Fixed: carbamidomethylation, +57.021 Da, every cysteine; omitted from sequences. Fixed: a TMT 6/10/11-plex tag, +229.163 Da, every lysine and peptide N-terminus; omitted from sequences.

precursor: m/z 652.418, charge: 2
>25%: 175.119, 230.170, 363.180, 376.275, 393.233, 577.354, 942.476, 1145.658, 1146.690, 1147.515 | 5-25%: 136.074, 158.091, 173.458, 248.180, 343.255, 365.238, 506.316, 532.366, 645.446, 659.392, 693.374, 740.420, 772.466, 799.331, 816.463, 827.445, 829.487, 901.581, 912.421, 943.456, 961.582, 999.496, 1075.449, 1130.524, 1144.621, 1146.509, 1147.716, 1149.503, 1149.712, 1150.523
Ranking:
1. LGSTAIGVK, 0.90
Calculated monoisotopic mass: 1302.8277 Da; Backbone bonds with an ion: 5 of 8; Order not shown by the fragments: G2-A5
Peaks accounted for:
whole tag: 230.17
y1: 376.28
y3: 532.37
y8: 961.58
b5: 659.39
y4: 645.45
b1: 343.26
b6: 772.47
b7: 829.49
Another precursor seems to contribute: YLAYSDGMR, 2+, precursor 652.83. Ions: y1 175.12, y3 363.18, b2 506.32, b3 577.35, b4 740.42, y7 799.33, b5 827.45, y8 912.42, b6 942.48, b7 999.50

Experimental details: The biological material was derived from Arabidopsis thaliana. Recorded for this sample: material: seedling. Enzymatic digestion was performed using trypsin. Instrument used: Q Exactive. Fragmentation used: HCD.